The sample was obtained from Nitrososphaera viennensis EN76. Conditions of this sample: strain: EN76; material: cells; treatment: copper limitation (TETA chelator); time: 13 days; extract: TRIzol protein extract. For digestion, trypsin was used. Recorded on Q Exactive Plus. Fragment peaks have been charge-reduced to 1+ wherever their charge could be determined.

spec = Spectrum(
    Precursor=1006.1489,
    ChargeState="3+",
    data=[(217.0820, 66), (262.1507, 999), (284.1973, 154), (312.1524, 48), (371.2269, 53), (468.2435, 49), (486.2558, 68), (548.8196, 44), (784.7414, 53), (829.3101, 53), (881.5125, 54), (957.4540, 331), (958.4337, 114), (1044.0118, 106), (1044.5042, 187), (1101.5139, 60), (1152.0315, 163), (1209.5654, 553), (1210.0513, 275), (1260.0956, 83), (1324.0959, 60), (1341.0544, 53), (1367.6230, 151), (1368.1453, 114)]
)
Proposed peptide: GILSEVDTDNMQSAISGILDGRGFYDSR (good, 90%)
Elemental formula: C127H202N36O47S
Calculated monoisotopic mass: 3015.4244 Da
Precursor mass error: +0.2 ppm
Share of listed intensity explained: 69%
Bond coverage: 9 of 27
Source protein: NAD kinase (nadK, A0A060HKV2)
Organism: Nitrososphaera viennensis
Neutral mass: 3015.425 Da
Matched peaks: 262.1507: y2; 1209.5654: y22^2; 957.4540: y8; 1044.5042: b10; 1152.0315: y21^2; 284.1973: b3; 1044.0118: y19^2; 217.0820: SE internal; 1101.5139: y20^2; 371.2269: b4